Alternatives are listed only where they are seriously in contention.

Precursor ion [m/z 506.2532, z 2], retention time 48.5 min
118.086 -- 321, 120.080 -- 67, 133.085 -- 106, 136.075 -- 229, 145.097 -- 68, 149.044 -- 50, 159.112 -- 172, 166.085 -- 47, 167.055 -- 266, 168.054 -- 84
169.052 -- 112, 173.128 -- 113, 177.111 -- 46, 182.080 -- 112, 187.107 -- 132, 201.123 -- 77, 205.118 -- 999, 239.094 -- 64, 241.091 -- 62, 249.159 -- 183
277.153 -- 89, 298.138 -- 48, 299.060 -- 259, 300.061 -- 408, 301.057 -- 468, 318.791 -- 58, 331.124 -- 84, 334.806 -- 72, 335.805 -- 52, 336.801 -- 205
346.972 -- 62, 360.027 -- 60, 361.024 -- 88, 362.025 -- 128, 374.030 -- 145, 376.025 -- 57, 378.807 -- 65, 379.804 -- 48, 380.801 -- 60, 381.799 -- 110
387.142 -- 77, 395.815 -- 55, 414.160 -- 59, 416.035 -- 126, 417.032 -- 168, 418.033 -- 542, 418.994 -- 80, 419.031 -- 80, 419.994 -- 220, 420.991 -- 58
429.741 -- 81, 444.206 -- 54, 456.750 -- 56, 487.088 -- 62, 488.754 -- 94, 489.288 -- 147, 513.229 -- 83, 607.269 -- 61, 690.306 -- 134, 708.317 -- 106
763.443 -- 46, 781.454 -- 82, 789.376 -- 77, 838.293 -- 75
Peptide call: YLSQDTVSV
Estimated confidence: near certain
Alternatives: none
Mods: none
Matched intensity: 29%
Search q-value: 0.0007
Protein: Cathepsin D (CTSD, P07339)
Measured neutral mass: 1010.492 Da
Identified fragments:
  118.086 y_1
  205.118 y_2
  277.153 b_2
  607.269 b_5
  708.317 b_6
  187.107 y_2-H2O
  690.306 b_6-H2O
  789.376 b_7-H2O
  249.159 a_2
  331.124 internal-SQD
  444.206 internal-LSQD
  136.075 imm Y

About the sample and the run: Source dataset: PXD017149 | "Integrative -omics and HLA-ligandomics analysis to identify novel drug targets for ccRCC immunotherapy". Source species: Homo sapiens. The sample: material: tumor tissue; clinical group: clear cell renal cell carcinoma; extract: HLA class I peptides (W6/32 immunoprecipitation). Proteolytic digestion was not part of the sample preparation. Spectra were acquired by HCD fragmentation; the instrument was LTQ Orbitrap.